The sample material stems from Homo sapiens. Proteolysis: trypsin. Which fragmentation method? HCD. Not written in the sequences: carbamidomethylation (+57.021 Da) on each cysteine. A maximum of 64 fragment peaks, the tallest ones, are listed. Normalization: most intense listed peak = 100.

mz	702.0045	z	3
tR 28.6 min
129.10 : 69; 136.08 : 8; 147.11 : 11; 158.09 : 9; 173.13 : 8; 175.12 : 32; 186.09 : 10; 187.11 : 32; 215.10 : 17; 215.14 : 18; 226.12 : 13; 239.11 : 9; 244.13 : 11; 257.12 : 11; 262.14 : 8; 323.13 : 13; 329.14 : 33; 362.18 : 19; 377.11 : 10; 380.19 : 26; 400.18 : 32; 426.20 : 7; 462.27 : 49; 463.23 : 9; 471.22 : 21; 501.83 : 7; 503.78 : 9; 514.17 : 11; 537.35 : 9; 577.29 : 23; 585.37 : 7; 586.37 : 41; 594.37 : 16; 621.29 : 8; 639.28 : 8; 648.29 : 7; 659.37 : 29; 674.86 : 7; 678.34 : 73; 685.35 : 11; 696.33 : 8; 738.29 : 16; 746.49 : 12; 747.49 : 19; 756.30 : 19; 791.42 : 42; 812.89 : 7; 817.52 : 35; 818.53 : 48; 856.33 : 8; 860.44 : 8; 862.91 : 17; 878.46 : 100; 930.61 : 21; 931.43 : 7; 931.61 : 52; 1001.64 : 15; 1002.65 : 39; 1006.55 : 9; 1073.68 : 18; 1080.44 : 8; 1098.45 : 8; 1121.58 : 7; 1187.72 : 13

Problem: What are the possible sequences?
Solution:
#1 ELHTCDINDKSITDSTVR, 99%

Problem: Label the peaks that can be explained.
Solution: 878.46 = y8, 678.34 = y6, 462.27 = y4, 791.42 = y7, 175.12 = y1, 380.19 = b3, 577.29 = y5, 362.18 = b3-H2O, 756.30 = b6, 215.14 = a2, 862.91 = y15²⁺, 738.29 = b6-H2O, 244.13 = DK internal, 514.17 = HTCD internal, 377.11 = TCD internal, 1006.55 = y9, 239.11 = HT internal, 463.23 = b4-H2O, 503.78 = y9²⁺, 158.09 = y1-NH3, 860.44 = y8-H2O, 1080.44 = b9-H2O, 1098.45 = b9, 696.33 = precursor-NH3³⁺, 621.29 = y16³⁺, 674.86 = y12²⁺, 931.43 = y16²⁺, 1121.58 = y10, 648.29 = b11-H2O²⁺